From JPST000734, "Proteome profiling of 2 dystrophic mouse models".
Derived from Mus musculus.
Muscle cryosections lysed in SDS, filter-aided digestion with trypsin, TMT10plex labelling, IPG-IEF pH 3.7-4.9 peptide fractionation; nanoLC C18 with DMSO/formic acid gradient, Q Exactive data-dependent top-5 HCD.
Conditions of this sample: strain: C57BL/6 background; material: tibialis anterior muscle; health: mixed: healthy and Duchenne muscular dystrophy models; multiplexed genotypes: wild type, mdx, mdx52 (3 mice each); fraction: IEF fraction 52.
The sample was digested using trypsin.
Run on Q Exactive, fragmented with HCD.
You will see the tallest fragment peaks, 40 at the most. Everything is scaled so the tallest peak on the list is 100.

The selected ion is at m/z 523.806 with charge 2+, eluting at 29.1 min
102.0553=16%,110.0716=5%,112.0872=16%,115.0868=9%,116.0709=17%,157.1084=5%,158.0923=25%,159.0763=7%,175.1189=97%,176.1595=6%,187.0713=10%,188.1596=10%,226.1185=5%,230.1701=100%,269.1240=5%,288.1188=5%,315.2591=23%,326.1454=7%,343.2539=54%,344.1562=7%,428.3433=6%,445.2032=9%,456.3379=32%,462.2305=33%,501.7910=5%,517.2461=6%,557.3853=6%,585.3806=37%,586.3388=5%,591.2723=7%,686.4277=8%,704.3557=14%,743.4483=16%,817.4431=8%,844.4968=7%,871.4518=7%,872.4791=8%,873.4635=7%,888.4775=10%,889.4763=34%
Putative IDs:
1. (+229.16)-LIETGER: 0.99
Elemental formula: C42[13C]4H80N11[15N]O15 | Calculated monoisotopic mass: 1045.5971 Da | Organism: Mus musculus | Observed mass: 1045.597 Da | Stretches of unproven order: none
Fragment annotation: 102.06 immonium E; 112.09 immonium R-NH3; 157.11 y(1)-H2O+; 158.09 y(1)-NH3+; 159.08 internal TG; 175.12 y(1)+; 187.07 internal GE; 230.17 cleaved tag; 288.12 internal ETG; 315.26 a(1)+; 343.25 b(1)+; 344.16 y(3)-NH3+; 428.34 a(2)+; 445.20 y(4)-NH3+; 456.34 b(2)+; 462.23 y(4)+; 557.39 a(3)+; 585.38 b(3)+; 591.27 y(5)+; 686.43 b(4)+; 704.36 y(6)+; 743.45 b(5)+